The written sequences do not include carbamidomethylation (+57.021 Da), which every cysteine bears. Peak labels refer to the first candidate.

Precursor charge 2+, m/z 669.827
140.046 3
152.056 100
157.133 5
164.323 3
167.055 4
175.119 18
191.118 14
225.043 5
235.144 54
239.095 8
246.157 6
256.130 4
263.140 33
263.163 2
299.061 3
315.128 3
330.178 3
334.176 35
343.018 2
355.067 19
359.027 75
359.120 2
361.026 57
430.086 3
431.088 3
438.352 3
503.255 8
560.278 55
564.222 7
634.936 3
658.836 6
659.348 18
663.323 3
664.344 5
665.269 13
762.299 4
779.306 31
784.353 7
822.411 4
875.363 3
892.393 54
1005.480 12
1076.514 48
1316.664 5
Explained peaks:
| m/z | ion |
|---|---|
| 175.12 | y1 |
| 564.22 | y5 |
| 665.27 | y6 |
| 779.31 | y7 |
| 892.39 | y8 |
| 1005.48 | y9 |
| 1076.51 | y10 |
| 263.14 | b2 |
| 334.18 | b3 |
| 875.36 | y8-NH3 |
| 235.14 | a2 |
Matches:
1. YVAILNTGCGDR - 0.99
Modifications: only the fixed ones; Cleavages seen: 7 of 11; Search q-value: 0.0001; Protein's organism: Caenorhabditis elegans; Observed mass: 1337.639 Da

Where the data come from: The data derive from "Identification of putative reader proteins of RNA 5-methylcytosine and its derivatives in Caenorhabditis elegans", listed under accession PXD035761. Material from Caenorhabditis elegans was analysed. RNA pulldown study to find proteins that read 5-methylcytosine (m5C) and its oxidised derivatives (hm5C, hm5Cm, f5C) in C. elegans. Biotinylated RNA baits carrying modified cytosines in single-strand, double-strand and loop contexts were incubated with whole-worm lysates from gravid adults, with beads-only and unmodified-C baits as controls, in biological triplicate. Sample conditions: material: whole worm lysate, RNA bait pulldown; time: gravid adult; medium: NGM plates with E. coli HB101. The protease used was trypsin. The instrument was Q Exactive. Charge deconvolution was applied to those fragments whose charge was readable.